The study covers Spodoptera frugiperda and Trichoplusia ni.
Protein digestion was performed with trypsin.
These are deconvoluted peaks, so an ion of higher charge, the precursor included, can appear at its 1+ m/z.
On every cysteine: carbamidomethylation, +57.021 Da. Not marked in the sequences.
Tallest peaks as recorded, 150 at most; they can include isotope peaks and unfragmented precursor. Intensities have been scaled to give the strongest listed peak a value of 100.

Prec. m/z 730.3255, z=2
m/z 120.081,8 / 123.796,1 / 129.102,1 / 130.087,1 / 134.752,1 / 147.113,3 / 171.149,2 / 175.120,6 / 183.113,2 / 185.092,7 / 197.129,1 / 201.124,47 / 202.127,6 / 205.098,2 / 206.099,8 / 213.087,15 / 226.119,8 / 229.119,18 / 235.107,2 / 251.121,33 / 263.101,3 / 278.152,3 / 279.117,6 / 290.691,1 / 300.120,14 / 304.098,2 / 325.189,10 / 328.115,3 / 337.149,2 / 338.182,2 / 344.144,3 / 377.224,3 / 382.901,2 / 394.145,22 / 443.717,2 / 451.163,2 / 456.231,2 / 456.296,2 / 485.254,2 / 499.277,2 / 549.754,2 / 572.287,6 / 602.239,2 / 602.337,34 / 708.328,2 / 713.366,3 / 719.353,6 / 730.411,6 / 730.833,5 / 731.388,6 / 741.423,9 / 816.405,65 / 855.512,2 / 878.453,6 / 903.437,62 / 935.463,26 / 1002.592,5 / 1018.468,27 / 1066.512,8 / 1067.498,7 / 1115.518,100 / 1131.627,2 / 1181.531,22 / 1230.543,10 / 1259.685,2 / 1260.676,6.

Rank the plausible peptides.
MFDMGFEPQVMK (confidence 0.99)

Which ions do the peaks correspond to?
120.081 -> immonium F, 129.102 -> y1-H2O, 130.087 -> y1-NH3, 147.113 -> y1, 251.121 -> a2, 278.152 -> y2, 279.117 -> b2, 304.098 -> DMG internal, 325.189 -> PQV internal, 377.224 -> y3, 394.145 -> b3, 451.163 -> FDMG internal, 456.231 -> PQVM internal, 602.337 -> y5, 713.366 -> y6-H2O, 878.453 -> y7, 935.463 -> y8, 1066.512 -> y9, 1181.531 -> y10

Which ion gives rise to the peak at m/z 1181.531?
The peak at m/z 1181.531 comes from y10, that is, the last 10 residues (DMGFEPQVMK), charge 1+.

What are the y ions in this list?
y1, y2, y3, y5, y7, y8, y9 and y10.

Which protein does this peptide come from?
Probable ATP-dependent RNA helicase DDX46 (LOC118271814, A0A9R0D888, Spodoptera frugiperda), residues 530 to 541; number of other genes with the same peptide: 1.